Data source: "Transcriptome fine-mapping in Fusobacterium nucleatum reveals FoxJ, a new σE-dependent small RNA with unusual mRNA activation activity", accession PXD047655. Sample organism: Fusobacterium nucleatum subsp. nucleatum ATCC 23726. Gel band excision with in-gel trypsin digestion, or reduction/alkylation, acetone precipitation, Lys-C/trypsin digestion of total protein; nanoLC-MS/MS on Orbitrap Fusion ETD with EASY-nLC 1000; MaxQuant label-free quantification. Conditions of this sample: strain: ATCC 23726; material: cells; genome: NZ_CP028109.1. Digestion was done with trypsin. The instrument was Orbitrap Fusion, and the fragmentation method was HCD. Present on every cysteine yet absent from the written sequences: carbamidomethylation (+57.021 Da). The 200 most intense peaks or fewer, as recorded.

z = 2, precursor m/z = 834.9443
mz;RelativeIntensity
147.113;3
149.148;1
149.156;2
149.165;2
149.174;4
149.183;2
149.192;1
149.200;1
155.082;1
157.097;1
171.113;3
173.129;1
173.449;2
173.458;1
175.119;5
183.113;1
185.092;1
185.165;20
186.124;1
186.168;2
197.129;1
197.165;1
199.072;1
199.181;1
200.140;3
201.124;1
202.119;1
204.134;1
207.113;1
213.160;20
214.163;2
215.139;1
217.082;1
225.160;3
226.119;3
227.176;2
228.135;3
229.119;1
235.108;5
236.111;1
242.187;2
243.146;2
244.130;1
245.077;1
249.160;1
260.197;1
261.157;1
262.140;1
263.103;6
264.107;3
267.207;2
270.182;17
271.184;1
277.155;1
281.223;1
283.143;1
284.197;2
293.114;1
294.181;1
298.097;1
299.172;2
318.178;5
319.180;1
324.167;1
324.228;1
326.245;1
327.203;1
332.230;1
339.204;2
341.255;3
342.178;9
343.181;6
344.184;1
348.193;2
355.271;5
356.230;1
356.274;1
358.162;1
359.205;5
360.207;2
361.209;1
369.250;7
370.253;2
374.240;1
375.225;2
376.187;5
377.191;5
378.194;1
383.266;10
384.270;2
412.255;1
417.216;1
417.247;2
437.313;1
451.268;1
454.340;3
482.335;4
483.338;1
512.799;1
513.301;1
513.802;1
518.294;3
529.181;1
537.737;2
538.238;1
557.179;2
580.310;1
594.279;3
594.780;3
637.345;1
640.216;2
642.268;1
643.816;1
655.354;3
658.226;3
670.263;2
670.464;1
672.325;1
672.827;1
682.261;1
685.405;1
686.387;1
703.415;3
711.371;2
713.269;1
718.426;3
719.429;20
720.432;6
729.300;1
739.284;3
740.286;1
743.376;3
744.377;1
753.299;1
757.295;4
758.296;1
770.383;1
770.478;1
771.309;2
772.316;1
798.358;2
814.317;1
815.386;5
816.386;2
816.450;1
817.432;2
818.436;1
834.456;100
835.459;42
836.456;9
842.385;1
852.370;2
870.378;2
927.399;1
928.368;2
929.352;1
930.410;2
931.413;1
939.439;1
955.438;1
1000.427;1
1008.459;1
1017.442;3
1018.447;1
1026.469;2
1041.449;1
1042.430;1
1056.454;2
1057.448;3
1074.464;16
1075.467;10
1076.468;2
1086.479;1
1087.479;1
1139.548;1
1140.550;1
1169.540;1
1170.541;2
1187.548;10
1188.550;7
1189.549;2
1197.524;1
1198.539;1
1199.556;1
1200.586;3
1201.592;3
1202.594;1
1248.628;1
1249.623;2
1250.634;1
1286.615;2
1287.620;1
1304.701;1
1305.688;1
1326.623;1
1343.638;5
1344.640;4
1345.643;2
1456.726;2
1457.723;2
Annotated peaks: 147.113 = y1; 261.157 = y2; 318.178 = y3; 417.247 = y4; 518.294 = y5; 655.354 = y6; 815.386 = y7; 930.410 = y8; 1017.442 = y9; 1074.464 = y10; 537.737 = y10++; 1187.548 = y11; 594.279 = y11++; 1286.615 = y12; 643.816 = y12++; 1343.638 = y13; 672.325 = y13++; 1456.726 = y14; 213.160 = b2; 326.245 = b3; 383.266 = b4; 482.335 = b5; 243.146 = y2-H2O; 244.130 = y2-NH3; 637.345 = y6-H2O; 798.358 = y7-NH3; 1056.454 = y10-H2O; 1057.448 = y10-NH3; 1169.540 = y11-H2O; 1326.623 = y13-NH3; 185.165 = a2; 355.271 = a4; 454.340 = a5; 270.182 = int. VIG; 327.203 = int. GVIG; 369.250 = int. VIGV; 186.168 = a2 13C; 214.163 = b2 13C; 271.184 = int. VIG 13C; 319.180 = y3 13C; 356.274 = a4 13C; 370.253 = int. VIGV 13C; 384.270 = b4 13C; 483.338 = b5 13C; 538.238 = y10++ 13C; 594.780 = y11++ 13C; 672.827 = y13++ 13C; 816.386 = y7 13C; 931.413 = y8 13C; 1018.447 = y9 13C; 1075.467 = y10 13C; 1076.468 = y10 13C2; 1170.541 = y11-H2O 13C; 1188.550 = y11 13C; 1189.549 = y11 13C2; 1287.620 = y12 13C; 1344.640 = y13 13C; 1345.643 = y13 13C2; 1457.723 = y14 13C
First choice: IVIGVIGSDCHTVGNK
Confidence: 99%
Mods: only the fixed ones
Chemical formula: C71H121N21O23S
Calculated mass: 1667.8665 Da
Cleavages seen: 14 of 15
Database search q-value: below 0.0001
Protein: Glutamate mutase sigma subunit (glmS, Q8RHY7)
Position in protein: 6-21
Organism: Fusobacterium nucleatum
Residues whose order the peaks leave open: I1-V2